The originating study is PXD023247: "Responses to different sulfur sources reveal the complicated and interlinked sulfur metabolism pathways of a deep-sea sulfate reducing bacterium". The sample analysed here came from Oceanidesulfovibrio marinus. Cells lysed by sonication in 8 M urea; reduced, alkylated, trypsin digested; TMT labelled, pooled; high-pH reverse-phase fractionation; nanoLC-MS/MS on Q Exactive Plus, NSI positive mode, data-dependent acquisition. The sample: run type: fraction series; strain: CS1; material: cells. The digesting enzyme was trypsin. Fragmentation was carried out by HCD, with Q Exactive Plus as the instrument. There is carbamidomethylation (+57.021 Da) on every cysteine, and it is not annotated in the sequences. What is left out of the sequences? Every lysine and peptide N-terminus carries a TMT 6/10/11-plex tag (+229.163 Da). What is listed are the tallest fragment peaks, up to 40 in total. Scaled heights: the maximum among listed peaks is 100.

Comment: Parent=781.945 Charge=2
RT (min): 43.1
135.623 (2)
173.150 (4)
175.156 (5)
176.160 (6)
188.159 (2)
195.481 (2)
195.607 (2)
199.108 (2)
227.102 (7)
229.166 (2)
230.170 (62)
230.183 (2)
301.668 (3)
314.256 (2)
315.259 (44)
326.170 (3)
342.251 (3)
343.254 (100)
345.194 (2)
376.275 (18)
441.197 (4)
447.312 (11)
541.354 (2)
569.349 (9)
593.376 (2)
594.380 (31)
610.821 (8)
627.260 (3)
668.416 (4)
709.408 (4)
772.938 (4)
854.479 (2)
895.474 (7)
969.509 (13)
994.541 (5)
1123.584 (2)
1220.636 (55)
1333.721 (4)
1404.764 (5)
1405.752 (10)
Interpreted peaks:
376.275 y1 +K
447.312 y2 +A
594.380 y3 +F
709.408 y4 +D
895.474 y6 +DA
994.541 y7 +V
1123.584 y8 +E
1220.636 y9 +P
610.821 y9^2
343.254 b1 +L
569.349 b3 +PE
668.416 b4 +V
854.479 b6 +DA
969.509 b7 +D
315.259 a1
541.354 a3
772.938 precursor-18^2
199.108 internal-PE-28
227.102 internal-PE
326.170 internal-PEV
441.197 internal-PEVD
627.260 internal-PEVDAD
230.170 cleaved tag
Candidate sequences:
- LPEVDADFAK, near certain
Modifications: only the fixed ones
Molecular formula: C66[13C]8H117N13[15N]2O21
Calculated monoisotopic mass: 1561.8758 Da
Intensity explained: 87%
Protein's organism: Oceanidesulfovibrio marinus
Measured neutral mass: 1561.875 Da
Order taken from the database: D5-A6